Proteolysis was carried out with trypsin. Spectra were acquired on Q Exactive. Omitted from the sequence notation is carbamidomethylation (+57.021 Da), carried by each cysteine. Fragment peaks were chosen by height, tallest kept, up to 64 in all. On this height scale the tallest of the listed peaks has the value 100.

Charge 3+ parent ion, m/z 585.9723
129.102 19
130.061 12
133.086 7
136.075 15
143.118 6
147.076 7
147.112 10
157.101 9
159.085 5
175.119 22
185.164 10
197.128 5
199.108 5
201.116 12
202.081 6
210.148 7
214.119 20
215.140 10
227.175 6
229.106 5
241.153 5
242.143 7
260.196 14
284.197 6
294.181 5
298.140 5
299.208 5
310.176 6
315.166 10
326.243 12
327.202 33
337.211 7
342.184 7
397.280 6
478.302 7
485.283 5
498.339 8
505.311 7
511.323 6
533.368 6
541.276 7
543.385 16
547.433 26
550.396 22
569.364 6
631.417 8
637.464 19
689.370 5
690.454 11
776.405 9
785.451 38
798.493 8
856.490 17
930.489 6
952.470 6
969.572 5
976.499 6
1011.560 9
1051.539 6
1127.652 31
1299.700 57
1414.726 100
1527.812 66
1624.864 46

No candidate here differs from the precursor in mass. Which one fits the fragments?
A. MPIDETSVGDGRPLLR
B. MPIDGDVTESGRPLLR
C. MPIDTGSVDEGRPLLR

B = MPIDGDVTESGRPLLR. Matching the b and y ions to the spectrum gives 7 for A, 9 for B and 7 for C.

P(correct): 0.99
Fragment assignments:
175.12	y1
498.34	y4
798.49	y7
1127.65	y10
1299.70	y12
1414.73	y13
1527.81	y14
1624.86	y15
342.18	b3
1011.56	y9-NH3